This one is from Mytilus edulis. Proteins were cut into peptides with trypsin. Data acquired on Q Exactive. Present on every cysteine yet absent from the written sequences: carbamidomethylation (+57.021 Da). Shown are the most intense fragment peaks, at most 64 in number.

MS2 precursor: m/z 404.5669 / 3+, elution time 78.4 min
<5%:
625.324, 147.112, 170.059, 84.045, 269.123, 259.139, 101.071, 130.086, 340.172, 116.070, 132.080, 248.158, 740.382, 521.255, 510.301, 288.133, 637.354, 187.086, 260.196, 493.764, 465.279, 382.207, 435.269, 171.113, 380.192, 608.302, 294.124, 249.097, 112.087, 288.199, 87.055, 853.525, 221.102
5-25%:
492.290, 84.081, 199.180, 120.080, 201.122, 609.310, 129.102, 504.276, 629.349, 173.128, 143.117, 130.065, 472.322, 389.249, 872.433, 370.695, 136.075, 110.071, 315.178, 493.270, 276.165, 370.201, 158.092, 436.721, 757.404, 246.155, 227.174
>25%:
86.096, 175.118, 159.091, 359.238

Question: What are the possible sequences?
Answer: ILLDQHGFIR
Estimated probability: 0.99

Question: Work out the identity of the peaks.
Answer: 175.118 y1, 288.199 y2, 435.269 y3, 492.290 y4, 629.349 y5, 315.178 y5^2, 757.404 y6, 872.433 y7, 436.721 y7^2, 227.174 b2, 158.092 y1-NH3, 740.382 y6-NH3, 370.695 y6-NH3^2, 199.180 a2, 84.045 imm. Q-NH3, 86.096 imm. L/I, 101.071 imm. Q, 110.071 imm. H, 112.087 imm. R-NH3, 120.080 imm. F